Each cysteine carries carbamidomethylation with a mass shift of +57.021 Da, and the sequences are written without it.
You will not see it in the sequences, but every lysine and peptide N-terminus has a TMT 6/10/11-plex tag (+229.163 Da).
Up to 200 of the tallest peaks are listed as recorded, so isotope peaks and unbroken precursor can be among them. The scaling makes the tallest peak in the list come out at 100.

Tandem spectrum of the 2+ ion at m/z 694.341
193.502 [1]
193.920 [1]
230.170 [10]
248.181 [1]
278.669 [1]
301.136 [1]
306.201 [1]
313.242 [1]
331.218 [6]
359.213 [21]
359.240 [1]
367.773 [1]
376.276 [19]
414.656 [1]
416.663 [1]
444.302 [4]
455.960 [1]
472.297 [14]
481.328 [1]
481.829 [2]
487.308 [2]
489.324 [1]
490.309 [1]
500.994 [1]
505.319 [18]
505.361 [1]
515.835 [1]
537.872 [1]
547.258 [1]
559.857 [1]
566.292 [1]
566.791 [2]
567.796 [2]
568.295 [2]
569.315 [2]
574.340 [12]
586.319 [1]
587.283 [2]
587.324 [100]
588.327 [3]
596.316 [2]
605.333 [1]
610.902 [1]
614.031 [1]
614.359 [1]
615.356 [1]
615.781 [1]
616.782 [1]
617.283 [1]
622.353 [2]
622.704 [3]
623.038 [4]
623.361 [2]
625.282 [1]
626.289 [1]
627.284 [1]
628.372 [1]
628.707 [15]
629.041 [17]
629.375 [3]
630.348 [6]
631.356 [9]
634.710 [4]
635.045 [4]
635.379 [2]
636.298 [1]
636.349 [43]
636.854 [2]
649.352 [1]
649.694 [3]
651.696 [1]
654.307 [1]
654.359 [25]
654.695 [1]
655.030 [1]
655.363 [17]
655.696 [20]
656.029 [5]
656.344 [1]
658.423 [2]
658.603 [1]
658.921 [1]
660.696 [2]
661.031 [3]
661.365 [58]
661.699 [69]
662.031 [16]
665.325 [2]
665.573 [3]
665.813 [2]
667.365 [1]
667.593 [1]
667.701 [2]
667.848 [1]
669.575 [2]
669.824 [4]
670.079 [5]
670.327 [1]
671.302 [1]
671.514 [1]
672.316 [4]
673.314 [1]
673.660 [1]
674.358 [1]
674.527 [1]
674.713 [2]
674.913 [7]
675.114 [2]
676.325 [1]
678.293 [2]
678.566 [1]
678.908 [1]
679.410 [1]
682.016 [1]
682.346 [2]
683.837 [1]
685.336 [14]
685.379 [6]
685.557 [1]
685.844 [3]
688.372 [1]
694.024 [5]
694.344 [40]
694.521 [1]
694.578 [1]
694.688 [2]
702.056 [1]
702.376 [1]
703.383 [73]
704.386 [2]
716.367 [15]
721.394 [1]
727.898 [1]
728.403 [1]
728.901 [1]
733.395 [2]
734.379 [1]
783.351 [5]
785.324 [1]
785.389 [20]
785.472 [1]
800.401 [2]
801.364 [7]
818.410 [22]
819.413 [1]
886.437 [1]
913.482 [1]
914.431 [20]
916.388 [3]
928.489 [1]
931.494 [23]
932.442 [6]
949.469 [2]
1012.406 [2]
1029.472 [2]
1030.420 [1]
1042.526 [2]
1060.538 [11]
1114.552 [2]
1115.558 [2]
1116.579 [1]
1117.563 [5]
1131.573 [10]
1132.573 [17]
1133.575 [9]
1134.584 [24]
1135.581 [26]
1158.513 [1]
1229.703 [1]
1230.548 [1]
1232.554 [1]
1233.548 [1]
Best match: EIDES[Phospho]EK
Confidence: 99%
Modifications: phosphorylation on S5; Calculated monoisotopic mass: 1386.6685 Da; Intensity explained: 45%; Backbone bonds with an ion: 6 of 6; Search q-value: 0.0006; Protein: ethanolamine kinase (PF3D7_1124600, Q8IIB7); Protein positions: 7-13; Measured neutral mass: 1386.667 Da
Matched peaks: b3 587.324, y4-H3PO4 703.383, prec++ 694.344, y6-H3PO4 931.494, y5-H3PO4 818.410, b1 359.213, b6-H3PO4 914.431, b5-H3PO4 785.389, y1 376.276, y2 505.319, b4 716.367, prec-H2O++ 685.336, b2 472.297, y3-H3PO4 574.340, whole tag 230.170, y4 801.364, a1 331.218, y4-H2O 783.351, y3 672.316, a2 444.302, y5 916.388, prec-H2O++ iso1 685.844, b3 iso1 588.327, y6 1029.472, b6 1012.406, b3-H2O 569.315, y4-H3PO4 iso1 704.386, y2-H2O 487.308, a4 688.372, y3 iso1 673.314, y5-H3PO4 iso1 819.413, y3-H2O 654.307

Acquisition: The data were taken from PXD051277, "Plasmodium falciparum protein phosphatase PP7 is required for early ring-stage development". This sample is of Plasmodium falciparum 3D7 origin. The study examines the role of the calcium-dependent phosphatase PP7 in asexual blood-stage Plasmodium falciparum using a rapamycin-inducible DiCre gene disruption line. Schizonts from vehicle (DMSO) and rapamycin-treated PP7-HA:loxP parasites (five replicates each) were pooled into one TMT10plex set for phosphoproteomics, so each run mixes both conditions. Proteins were cut into peptides with trypsin. Peptides were fragmented with CID and the spectra were recorded on Orbitrap Eclipse.